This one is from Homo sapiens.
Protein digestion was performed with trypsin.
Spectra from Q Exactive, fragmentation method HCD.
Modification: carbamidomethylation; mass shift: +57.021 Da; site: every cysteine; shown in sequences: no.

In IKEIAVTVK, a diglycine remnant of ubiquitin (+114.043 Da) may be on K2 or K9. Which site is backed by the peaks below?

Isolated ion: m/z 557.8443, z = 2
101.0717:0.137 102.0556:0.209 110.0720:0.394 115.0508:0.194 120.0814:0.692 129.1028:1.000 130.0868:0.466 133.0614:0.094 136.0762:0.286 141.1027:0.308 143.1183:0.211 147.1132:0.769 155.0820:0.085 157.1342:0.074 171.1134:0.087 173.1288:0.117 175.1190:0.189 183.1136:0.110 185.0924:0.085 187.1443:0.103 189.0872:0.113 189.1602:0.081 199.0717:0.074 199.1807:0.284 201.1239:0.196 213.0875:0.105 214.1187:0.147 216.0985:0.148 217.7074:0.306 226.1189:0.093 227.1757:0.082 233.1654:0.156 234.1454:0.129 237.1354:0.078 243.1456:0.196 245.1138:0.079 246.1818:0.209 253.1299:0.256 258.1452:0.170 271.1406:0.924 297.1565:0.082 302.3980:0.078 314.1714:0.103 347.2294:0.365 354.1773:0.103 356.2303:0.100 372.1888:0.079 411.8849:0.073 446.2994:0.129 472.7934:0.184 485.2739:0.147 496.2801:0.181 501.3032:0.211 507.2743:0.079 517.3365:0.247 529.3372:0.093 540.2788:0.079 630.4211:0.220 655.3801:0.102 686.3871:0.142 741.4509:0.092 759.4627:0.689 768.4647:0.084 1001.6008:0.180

y1 at 147.1132, y3 at 347.2294 and y7 at 759.4627 can be matched with the modification on K2, but not with it on K9. Position of the modification: K2. Written out: IK(gg)EIAVTVK.

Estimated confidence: 0.99
Labelled peaks:
102.0556: imm. E
129.1028: y1-H2O
130.0868: y1-NH3
147.1132: y1
246.1818: y2
314.1714: internal-EIA
347.2294: y3
356.2303: b2
446.2994: y4
485.2739: b3
501.3032: y8++
517.3365: y5
630.4211: y6
741.4509: y7-H2O
759.4627: y7
768.4647: b6
1001.6008: y8